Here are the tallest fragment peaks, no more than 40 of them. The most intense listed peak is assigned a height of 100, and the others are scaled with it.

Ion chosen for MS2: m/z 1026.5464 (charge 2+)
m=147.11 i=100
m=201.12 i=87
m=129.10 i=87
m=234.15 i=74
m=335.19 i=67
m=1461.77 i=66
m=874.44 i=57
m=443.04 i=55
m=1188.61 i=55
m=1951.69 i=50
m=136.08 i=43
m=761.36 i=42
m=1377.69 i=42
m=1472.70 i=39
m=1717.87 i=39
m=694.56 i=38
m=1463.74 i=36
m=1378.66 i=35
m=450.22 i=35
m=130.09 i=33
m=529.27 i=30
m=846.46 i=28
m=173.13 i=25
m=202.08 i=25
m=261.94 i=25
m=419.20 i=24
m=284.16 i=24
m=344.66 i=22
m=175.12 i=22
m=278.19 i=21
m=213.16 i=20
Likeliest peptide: NRGFNTAINSLTSILDTSK
Posterior probability: 45%
Alternatives: NRGFNTAINSITSILDTSK (45%)
Identified fragments, taking the likeliest candidate: 147.11 y1, 234.15 y2, 335.19 y3, 450.22 y4, 761.36 b7, 874.44 b8, 1188.61 b11, 1717.87 b16, 129.10 y1-H2O, 130.09 y1-NH3, 846.46 y8-H2O, 529.27 b10-H2O^2, 173.13 internal SL-CO, 201.12 internal SL

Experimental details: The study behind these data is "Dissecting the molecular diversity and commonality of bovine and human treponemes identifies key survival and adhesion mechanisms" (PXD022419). Proteins were proteolysed with trypsin. MS used: Q Exactive.